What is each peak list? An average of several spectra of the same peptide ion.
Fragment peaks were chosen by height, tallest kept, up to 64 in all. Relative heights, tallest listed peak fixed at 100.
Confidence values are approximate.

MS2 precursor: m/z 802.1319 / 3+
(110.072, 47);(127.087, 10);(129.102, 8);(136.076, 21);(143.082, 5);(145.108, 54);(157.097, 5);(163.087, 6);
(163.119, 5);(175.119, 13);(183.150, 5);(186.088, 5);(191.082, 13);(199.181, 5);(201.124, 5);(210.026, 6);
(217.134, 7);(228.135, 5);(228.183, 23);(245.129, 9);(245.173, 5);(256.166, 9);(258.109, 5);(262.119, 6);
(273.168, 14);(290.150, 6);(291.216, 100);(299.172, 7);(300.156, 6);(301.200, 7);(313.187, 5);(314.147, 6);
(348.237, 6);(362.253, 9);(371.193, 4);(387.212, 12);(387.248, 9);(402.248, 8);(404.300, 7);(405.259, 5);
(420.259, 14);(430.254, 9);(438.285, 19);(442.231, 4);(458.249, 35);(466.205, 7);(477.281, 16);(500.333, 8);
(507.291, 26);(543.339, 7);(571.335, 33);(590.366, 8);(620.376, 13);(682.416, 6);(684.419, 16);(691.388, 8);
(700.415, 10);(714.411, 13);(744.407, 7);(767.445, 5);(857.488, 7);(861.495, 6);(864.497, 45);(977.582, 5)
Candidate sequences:
  (+144.10)-QNALIIEDNK(+144.10)IPFLSEK(+144.10): 0.99
Bonds covered: 13 of 16 | Residues whose order the peaks leave open: I6-D8, N9-K10
Identified fragments: 145.108 -> intact tag, 186.088 -> int. NA, 201.124 -> int. LS, 217.134 -> int. PF-CO, 245.129 -> int. PF, 245.173 -> a1+, 273.168 -> b1+, 291.216 -> y1+, 299.172 -> int. NAL, 387.212 -> b2+, 387.248 -> int. NK(+144.10), 402.248 -> y2-H2O+, 420.259 -> y2+, 430.254 -> a3+, 458.249 -> b3+, 500.333 -> int. NK(+144.10)I, 507.291 -> y3+, 543.339 -> a4+, 571.335 -> b4+, 620.376 -> y4+, 682.416 -> y9++, 684.419 -> b5+, 714.411 -> b10++, 767.445 -> y5+, 864.497 -> y6+, 977.582 -> y7+

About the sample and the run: The biological material was derived from Plasmodium falciparum. Fragmentation: HCD.